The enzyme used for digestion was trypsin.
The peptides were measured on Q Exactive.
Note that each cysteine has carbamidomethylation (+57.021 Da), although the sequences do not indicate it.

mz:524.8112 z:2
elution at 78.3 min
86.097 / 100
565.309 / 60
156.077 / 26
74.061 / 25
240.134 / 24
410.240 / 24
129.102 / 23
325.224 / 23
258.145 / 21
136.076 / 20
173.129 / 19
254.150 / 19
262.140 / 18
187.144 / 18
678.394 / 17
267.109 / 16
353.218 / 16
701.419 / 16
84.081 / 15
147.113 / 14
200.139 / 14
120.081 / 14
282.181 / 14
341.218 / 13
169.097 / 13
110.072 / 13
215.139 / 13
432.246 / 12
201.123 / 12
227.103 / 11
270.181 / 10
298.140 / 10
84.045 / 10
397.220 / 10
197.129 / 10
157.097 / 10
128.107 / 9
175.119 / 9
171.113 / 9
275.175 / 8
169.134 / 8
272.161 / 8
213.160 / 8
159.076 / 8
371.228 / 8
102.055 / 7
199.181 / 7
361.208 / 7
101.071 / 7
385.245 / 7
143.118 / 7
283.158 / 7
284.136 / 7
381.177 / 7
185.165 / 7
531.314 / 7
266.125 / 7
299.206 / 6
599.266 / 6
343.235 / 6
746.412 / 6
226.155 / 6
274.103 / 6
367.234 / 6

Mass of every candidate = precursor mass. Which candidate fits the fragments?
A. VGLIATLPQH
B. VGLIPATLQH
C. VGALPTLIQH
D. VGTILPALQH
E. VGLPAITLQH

D, namely VGTILPALQH. For the b and y ions, the match counts are 4 for A, 5 for B, 5 for C, 9 for D and 6 for E.

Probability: 0.99
Peak labels: imm. T (74.061); imm. Q-NH3 (84.045); imm. L/I (86.097); imm. Q (101.071); imm. H (110.072); a2 (129.102); y1 (156.077); b2 (157.097); b3-H2O (240.134); int(GTI-H2O) (254.150); b3 (258.145); y2-H2O (266.125); y2-NH3 (267.109); int(GTI) (272.161); int(LPA) (282.181); y5++ (283.158); y2 (284.136); a4 (343.235); b4-H2O (353.218); b4 (371.228); int(GTIL) (385.245); y3 (397.220); int(PALQ) (410.240); y5 (565.309); y6 (678.394)